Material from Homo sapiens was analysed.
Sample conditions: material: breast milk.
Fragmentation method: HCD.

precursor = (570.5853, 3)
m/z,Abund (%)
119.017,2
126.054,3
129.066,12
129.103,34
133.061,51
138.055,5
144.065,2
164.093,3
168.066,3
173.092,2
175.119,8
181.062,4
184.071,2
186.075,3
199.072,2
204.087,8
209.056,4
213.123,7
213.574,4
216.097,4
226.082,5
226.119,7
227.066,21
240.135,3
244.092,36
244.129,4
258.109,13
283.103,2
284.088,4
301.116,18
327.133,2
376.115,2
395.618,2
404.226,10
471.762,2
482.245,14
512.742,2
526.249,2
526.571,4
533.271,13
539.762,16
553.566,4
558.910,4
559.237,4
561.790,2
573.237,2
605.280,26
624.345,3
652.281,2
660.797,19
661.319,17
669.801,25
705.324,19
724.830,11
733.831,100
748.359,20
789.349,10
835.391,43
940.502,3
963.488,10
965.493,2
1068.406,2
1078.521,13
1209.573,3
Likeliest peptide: DQGAEMDKSSQETQR, probability 99%
PTMs: none
Formula: C65H108N22O30S
Theoretical neutral mass: 1708.7322 Da
Matched peaks:
m/z 175.12: y1
m/z 404.23: y3
m/z 533.27: y4
m/z 661.32: y5
m/z 748.36: y6
m/z 835.39: y7
m/z 963.49: y8
m/z 482.25: y8²⁺
m/z 1078.52: y9
m/z 539.76: y9²⁺
m/z 605.28: y10²⁺
m/z 669.80: y11²⁺
m/z 705.32: y12²⁺
m/z 733.83: y13²⁺
m/z 244.09: b2
m/z 301.12: b3
m/z 660.80: y11-H2O²⁺
m/z 724.83: y13-H2O²⁺
m/z 789.35: y14-NH3²⁺
m/z 226.08: b2-H2O
m/z 227.07: b2-NH3
m/z 283.10: b3-H2O
m/z 284.09: b3-NH3
m/z 216.10: a2
m/z 129.07: int(GA)
m/z 244.13: int(DK)
m/z 258.11: int(QE)
m/z 376.12: int(EMD)